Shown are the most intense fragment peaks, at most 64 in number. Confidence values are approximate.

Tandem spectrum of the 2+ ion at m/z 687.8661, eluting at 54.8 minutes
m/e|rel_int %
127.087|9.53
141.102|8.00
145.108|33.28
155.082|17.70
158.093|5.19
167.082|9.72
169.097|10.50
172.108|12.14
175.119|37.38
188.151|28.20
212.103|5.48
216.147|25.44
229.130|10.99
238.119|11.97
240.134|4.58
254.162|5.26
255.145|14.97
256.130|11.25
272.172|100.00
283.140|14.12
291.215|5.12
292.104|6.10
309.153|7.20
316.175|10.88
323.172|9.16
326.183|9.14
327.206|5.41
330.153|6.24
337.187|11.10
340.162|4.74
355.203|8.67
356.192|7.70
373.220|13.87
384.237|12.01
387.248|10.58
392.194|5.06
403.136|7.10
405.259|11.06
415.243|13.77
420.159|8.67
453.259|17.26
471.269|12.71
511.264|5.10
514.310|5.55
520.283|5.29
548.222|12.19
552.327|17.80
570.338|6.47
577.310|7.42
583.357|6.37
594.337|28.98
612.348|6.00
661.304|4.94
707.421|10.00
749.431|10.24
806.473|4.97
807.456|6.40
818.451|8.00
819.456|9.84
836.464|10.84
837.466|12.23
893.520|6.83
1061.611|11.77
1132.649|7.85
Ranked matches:
* (+144.10)-APASVLPAAT(+79.97)PR: 98%
Mods: an iTRAQ 4-plex tag on the N-terminus and phosphorylation on T10 | Theoretical neutral mass: 1373.7190 Da | Explained intensity: 55% | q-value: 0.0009 | Protein: cAMP-dependent protein kinase type II-alpha regulatory subunit (PRKAR2A, P13861) | Order not fixed by the main ion series: P2-A3, L6-T10
Fragment ions: 272.172 -> y2 | 175.119 -> y1 | 145.108 -> tag ion | 594.337 -> y6-H3PO4 | 188.151 -> a1 | 216.147 -> b1 | 552.327 -> b5-H2O | 453.259 -> b4-H2O | 255.145 -> y2-NH3 | 471.269 -> b4 | 384.237 -> b3 | 238.119 -> internal PAS-H2O | 1061.611 -> y11-H3PO4 | 256.130 -> internal PAS | 169.097 -> internal PA | 707.421 -> y7-H3PO4 | 355.203 -> internal PASV | 141.102 -> internal PA-CO | 893.520 -> y9-H3PO4 | 570.338 -> b5 | 254.162 -> y2-H2O | 158.093 -> y1-NH3 | 240.134 -> internal PAA

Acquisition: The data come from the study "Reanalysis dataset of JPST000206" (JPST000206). Species of origin: Homo sapiens. The sample: strain: HCT116; material: cells; extract: IMAC phosphopeptide enrichment; itraq mix: metastatic clone (116, 117) and non-metastatic parent clone (114, 115). Protease used: trypsin. Acquisition was done on LTQ Orbitrap Velos.